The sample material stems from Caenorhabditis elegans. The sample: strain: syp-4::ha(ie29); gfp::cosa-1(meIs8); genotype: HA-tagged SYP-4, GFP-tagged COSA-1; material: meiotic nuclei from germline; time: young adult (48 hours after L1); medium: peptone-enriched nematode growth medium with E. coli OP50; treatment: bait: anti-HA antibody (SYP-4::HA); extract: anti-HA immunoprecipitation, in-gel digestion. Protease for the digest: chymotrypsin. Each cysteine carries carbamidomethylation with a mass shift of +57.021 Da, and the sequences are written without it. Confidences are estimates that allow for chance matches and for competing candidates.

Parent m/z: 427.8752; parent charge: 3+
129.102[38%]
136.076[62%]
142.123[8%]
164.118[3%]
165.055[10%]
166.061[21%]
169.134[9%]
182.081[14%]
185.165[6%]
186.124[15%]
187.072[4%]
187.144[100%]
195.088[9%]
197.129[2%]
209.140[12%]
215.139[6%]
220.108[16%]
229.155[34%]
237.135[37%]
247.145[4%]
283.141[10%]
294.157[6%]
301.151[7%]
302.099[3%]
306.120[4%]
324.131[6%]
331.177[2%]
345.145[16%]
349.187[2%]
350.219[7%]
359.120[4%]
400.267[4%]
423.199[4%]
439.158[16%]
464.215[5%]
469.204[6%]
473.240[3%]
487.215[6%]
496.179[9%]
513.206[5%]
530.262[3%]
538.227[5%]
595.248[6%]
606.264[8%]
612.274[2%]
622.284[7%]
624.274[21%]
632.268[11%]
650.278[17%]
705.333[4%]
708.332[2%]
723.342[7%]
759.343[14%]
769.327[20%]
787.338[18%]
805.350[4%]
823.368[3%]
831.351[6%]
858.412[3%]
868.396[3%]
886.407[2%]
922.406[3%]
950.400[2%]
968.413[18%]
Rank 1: TIVHGEDGKYY
Confidence: 99%
Error: +0.0 ppm
Backbone bonds with an ion: 7 of 10
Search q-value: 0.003
Source protein: Regulator of chromosome condensation (ran-3, Q18211)
Residues: 381-391
Observed mass: 1280.604 Da
Residues whose order the peaks leave open: T1-I2, G5-D7
Ion assignments:
- 136.076: immonium Y
- 182.081: y1+
- 187.144: a2+
- 197.129: b2-H2O+
- 215.139: b2+
- 294.157: int VHG
- 301.151: int DGK
- 302.099: int GED
- 306.120: int HGE-H2O
- 324.131: int HGE
- 345.145: y2+
- 349.187: int GKY
- 350.219: int IVH
- 359.120: int GEDG
- 423.199: int VHGE
- 439.158: int HGED
- 464.215: int DGKY
- 473.240: y3+
- 530.262: y4+
- 831.351: y7+
- 950.400: y8-H2O+
- 968.413: y8+